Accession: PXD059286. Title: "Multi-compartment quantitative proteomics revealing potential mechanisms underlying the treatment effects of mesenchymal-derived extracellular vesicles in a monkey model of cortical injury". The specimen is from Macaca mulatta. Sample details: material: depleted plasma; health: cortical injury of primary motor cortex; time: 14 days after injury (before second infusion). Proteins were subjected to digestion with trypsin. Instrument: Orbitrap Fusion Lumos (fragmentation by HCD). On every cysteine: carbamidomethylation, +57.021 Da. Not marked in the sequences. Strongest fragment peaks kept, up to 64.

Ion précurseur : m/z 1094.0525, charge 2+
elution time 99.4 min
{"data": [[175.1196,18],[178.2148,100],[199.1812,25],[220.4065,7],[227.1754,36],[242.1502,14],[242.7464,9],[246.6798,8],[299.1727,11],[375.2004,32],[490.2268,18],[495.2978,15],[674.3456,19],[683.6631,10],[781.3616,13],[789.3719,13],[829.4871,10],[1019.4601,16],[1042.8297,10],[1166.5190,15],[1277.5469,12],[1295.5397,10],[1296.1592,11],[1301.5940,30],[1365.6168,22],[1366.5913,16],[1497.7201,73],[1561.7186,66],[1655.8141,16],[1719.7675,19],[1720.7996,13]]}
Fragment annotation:
175.1196: y1
375.2004: y3
490.2268: y4
674.3456: y6
789.3719: y7
1019.4601: y9
1166.5190: y10
1365.6168: y12
1561.7186: y14
781.3616: y14++
1719.7675: y16
227.1754: b2
1277.5469: y11-NH3
1301.5940: y12-CH4SO
1497.7201: y14-CH4SO
199.1812: a2
242.1502: LQ internal
299.1727: LQG internal
Candidate peptides:
- ILLQGTPVAQM[Oxidation]TEDAIDAER 0.99
PTMs: oxidation on M11 | Bonds covered: 11 of 19 | Order taken from the database: L3-Q4, G5-T6, P7-V8, A9-Q10, T12-E13, A15-I16, A18-E19